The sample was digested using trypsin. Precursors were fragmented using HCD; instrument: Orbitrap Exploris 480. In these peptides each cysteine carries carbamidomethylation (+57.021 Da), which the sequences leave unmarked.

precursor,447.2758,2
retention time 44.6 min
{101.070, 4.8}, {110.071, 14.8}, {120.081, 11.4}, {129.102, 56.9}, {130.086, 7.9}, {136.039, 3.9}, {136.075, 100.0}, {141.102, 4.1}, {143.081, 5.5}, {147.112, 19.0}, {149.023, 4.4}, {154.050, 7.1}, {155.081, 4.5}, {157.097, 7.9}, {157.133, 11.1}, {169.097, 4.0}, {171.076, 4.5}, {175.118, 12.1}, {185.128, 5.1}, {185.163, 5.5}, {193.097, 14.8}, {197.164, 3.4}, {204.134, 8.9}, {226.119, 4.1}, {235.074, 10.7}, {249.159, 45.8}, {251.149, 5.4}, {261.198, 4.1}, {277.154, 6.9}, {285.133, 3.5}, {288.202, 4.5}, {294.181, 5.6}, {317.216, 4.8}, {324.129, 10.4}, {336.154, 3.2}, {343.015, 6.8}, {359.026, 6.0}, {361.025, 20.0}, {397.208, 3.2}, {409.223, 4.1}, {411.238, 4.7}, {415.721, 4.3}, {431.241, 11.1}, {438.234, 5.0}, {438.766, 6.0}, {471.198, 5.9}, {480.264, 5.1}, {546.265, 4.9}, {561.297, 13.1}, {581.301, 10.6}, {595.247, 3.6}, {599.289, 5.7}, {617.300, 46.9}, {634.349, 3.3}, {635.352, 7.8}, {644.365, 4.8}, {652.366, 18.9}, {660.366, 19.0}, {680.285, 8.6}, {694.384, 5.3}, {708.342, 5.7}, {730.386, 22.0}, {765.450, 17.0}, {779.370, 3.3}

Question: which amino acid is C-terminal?
Residue: lysine (K).

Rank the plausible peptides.
KLTAYLGK
Assignment confidence: 98%

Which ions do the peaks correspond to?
{"147.112": "y1+", "204.134": "y2+", "317.216": "y3+", "652.366": "y6+", "765.450": "y7+", "129.102": "y1-H2O+", "130.086": "y1-NH3+", "634.349": "y6-H2O+", "438.766": "precursor-NH3++", "336.154": "internal TAY", "136.075": "Y immonium"}
Probable co-eluting peptide: YLADHFK (2+), giving b2+ 277.154, y2+ 294.181, y3+ 431.241, y4+ 546.265, y5+ 617.300, y6+ 730.386